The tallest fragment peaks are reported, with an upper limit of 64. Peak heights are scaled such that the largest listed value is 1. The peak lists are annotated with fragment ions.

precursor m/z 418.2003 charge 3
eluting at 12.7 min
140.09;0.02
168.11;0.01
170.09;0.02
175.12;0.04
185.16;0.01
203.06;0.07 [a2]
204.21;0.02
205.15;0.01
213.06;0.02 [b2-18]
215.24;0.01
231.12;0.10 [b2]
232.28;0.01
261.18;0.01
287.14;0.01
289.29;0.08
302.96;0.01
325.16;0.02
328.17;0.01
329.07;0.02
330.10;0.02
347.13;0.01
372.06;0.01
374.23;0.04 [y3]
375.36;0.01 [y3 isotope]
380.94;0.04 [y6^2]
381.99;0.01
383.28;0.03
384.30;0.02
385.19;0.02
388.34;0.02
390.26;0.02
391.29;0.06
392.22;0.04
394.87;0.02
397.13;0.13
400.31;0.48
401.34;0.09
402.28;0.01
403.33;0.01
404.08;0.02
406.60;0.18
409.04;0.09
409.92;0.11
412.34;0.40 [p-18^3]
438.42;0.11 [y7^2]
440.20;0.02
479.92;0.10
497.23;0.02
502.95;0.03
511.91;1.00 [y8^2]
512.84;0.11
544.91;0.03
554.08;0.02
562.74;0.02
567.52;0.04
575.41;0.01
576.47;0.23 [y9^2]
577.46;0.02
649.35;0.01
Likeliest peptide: TEM(+15.99)DRTELNK
Match confidence: 99%
Runners-up: none
Modified residues: oxidation on M3 | Formula: C49H85N15O21S | Mass error: +2.0 ppm | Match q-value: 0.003 | Species: Butyrivibrio fibrisolvens | Residues whose order the peaks leave open: R5-E7, L8-K10

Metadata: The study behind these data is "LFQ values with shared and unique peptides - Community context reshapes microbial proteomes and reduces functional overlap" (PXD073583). Recorded for this sample: medium: YCFA medium. Protein cleavage by trypsin. The peptide ions were fragmented by CID. Fragments were measured at unit resolution, so match them within 0.5 m/z.